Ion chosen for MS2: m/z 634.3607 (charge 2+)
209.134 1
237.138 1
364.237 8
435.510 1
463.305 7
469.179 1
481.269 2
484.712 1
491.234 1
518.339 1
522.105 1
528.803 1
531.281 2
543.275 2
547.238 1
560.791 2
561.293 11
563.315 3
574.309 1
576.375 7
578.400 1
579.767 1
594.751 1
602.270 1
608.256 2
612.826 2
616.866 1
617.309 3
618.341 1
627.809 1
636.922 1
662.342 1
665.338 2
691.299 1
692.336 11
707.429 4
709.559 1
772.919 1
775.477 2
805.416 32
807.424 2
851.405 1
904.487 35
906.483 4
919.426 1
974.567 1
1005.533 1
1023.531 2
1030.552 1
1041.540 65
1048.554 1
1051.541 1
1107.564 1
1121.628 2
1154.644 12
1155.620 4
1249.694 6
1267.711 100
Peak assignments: {"y5": 561.293, "y6": 692.336, "y7": 805.416, "y8": 904.487, "y9": 1041.540, "y10": 1154.644, "b3": 364.237, "b4": 463.305, "b6": 707.429, "y5-H2O": 543.275, "y9-H2O": 1023.531, "b9-H2O": 974.567, "precursor": 1267.711, "int(HV)": 237.138}
Sequence: LLHVIMPSTEK [confident, 99%]
Modifications: none
Molecular formula: C57H98N14O16S
Mass error: +4.9 ppm
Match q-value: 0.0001
Neutral mass: 1266.707 Da
Order not fixed by the main ion series: P7-K11

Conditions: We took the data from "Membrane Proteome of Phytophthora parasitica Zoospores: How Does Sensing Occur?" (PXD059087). Biological source: Phytophthora nicotianae. Experimental condition: material: zoospore flagella membrane fraction; time: zoospore stage; medium: V8 liquid medium, then 2% water agar for 7 days, zoospores released in water; extract: membrane-enriched (Mem-PER), SDS-PAGE gel band in-gel tryptic digest. Digestion of the proteins employed trypsin. Recorded on timsTOF Pro.